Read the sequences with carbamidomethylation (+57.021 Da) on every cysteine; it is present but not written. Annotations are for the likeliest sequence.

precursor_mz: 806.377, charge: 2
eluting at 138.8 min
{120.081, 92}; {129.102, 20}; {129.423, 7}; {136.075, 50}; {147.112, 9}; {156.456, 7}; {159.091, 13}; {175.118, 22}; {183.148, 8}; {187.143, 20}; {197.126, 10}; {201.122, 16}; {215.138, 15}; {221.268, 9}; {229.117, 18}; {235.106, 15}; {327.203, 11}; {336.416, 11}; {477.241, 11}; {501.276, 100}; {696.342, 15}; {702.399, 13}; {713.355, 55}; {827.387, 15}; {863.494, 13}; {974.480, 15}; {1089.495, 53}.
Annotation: 175.12 y1, 501.28 y4, 713.36 y6, 1089.50 y9, 229.12 b2, 201.12 a2, 120.08 Imm-F
Best candidate: IDFFDFNPDPTQR
ID confidence: high, 99%
Other candidates: none
Modifications: none | Theoretical neutral mass: 1610.7365 Da | Share of listed intensity explained: 55% | Bond coverage: 5 of 12 | Residues the ladder does not order: I1-D2, D5-N7, P8-D9, P10-Q12

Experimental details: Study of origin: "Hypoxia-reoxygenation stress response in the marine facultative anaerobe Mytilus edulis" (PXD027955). The sample is from Mytilus edulis. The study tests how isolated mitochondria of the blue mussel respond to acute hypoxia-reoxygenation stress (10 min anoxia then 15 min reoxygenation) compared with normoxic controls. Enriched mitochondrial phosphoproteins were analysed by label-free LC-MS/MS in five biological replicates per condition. Sample conditions: material: digestive gland mitochondria; extract: phosphoprotein enrichment; treatment: normoxic control. Digestion was done with trypsin. Analysis was carried out on Q Exactive.